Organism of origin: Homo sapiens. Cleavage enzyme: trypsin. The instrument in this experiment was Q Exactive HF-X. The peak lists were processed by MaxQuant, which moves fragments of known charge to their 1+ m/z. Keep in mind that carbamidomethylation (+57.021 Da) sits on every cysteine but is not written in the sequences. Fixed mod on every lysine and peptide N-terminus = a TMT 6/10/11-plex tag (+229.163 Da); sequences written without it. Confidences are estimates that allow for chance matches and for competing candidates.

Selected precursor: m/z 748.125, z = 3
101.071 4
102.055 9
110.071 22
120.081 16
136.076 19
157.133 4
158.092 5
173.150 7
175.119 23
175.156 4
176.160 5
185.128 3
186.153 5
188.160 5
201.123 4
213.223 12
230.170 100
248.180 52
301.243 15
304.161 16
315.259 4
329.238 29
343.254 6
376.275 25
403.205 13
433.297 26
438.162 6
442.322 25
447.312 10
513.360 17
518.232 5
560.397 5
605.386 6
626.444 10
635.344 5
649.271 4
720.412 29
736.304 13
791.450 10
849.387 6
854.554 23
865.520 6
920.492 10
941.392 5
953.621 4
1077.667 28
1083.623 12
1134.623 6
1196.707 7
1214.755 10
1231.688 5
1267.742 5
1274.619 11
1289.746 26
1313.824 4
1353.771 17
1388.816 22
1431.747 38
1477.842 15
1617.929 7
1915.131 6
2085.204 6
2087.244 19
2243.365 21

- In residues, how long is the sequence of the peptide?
  Peptide length = 14 residues.

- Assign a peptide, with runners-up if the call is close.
  1. VLALLDVPDKSQEK	almost certain

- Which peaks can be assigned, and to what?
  [(101.071, "imm. Q"), (102.055, "imm. E"), (230.170, "whole tag"), (301.243, "a1"), (329.238, "b1"), (376.275, "y1"), (442.322, "b2"), (513.360, "b3"), (626.444, "b4"), (720.412, "y4"), (854.554, "b6"), (953.621, "b7"), (1077.667, "y5"), (1289.746, "y7"), (1388.816, "y8")]

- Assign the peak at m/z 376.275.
  m/z 376.275 is due to y1, that is, the last residue (K), charge 1+.

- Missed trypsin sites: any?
  1 missed, following K10.